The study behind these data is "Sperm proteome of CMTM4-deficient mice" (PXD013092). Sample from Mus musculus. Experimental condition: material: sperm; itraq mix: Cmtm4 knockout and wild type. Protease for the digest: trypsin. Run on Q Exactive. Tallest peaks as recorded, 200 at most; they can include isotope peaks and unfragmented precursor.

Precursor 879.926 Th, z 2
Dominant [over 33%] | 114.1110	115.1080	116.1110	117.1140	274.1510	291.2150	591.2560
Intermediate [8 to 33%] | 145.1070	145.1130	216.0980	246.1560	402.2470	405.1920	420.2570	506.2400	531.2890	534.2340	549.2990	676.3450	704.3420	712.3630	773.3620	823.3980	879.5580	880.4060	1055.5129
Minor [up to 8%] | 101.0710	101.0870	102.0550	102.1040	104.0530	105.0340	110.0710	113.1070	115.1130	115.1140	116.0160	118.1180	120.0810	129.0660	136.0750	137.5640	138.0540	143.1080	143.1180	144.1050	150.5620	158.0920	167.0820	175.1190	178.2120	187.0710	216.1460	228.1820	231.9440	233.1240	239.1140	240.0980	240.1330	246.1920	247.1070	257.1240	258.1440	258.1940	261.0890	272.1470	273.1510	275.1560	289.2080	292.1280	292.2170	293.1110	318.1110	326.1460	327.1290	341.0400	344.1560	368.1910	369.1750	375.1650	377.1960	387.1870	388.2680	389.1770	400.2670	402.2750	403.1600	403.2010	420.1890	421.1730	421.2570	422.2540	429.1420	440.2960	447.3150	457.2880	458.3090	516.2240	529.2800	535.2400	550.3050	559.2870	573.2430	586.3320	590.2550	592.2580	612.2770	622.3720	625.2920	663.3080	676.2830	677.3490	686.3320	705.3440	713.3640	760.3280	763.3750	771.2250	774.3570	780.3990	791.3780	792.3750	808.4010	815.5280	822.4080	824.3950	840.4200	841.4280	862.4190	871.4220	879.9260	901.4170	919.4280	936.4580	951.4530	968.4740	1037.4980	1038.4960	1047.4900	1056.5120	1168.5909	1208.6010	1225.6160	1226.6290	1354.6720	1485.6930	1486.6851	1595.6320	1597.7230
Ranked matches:
1. (itraq4)-EMEGLSQQYEEK(itraq4): very strong
Mods: an iTRAQ 4-plex tag on the N-terminus and an iTRAQ 4-plex tag on K12; Molecular formula: C69[13C]6H119N17[15N]2O27S; Monoisotopic mass: 1757.8386 Da; Intensity explained: 82%; Bonds covered: 11 of 11; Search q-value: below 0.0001; Protein match: Myosin-11 (Myh11, O08638); Protein's organism: Mus musculus; Stretches of unproven order: none
Peaks accounted for: 115.1080 is reporter; 114.1110 is reporter; 116.1110 is reporter; 117.1140 is reporter; 291.2150 is y(1); 274.1510 is b(1); 591.2560 is b(4); 420.2570 is y(2); 246.1560 is a(1); 534.2340 is b(3); 405.1920 is b(2); 712.3630 is y(4); 549.2990 is y(3); 402.2470 is y(2)-H2O; 704.3420 is b(5); 531.2890 is y(3)-H2O; 676.3450 is a(5); 1055.5129 is y(7); 823.3980 is y(5)-NH3; 773.3620 is b(6)-H2O; 506.2400 is a(3); 216.0980 is int(SQ); 951.4530 is y(6)-NH3; 592.2580 is b(4) M+1; 318.1110 is int(MEG); 791.3780 is b(6); 840.4200 is y(5); 822.4080 is y(5)-H2O; 1047.4900 is b(8); 1056.5120 is y(7) M+1; 136.0750 is imm. Y; 344.1560 is int(SQQ); 919.4280 is b(7); 713.3640 is y(4) M+1; 377.1960 is a(2); 879.9260 is precursor++; 1225.6160 is y(9); 115.1140 is reporter; 292.2170 is y(1) M+1; 550.3050 is y(3) M+1; 257.1240 is int(QQ); 901.4170 is b(7)-H2O; 115.1130 is reporter; 1168.5909 is y(8); 705.3440 is b(5) M+1; 421.2570 is y(2) M+1; 968.4740 is y(6); 275.1560 is b(1) M+1; 1485.6930 is y(11); 824.3950 is y(5)-NH3 M+1; 792.3750 is b(6) M+1; 387.1870 is int(EGLS); 677.3490 is a(5) M+1; 1354.6720 is y(10); 403.1600 is int(QYE-H2O); 763.3750 is a(6); 292.1280 is int(QY); 535.2400 is b(3) M+1; 1486.6851 is y(11) M+1; 101.0710 is imm. Q; 118.1180 is reporter M+1; 421.1730 is int(QYE); 261.0890 is int(ME); 1037.4980 is y(7)-H2O; 573.2430 is b(4)-H2O; 1208.6010 is y(9)-NH3; 326.1460 is int(SQQ-H2O); 841.4280 is y(5) M+1; 187.0710 is int(EG); 1226.6290 is y(9) M+1; 1038.4960 is y(7)-H2O M+1; 686.3320 is b(5)-H2O; 516.2240 is b(3)-H2O; 420.1890 is int(QQY); 293.1110 is int(YE); 102.0550 is imm. E; 240.1330 is int(GLS-H2O); 258.1440 is int(GLS); 104.0530 is imm. M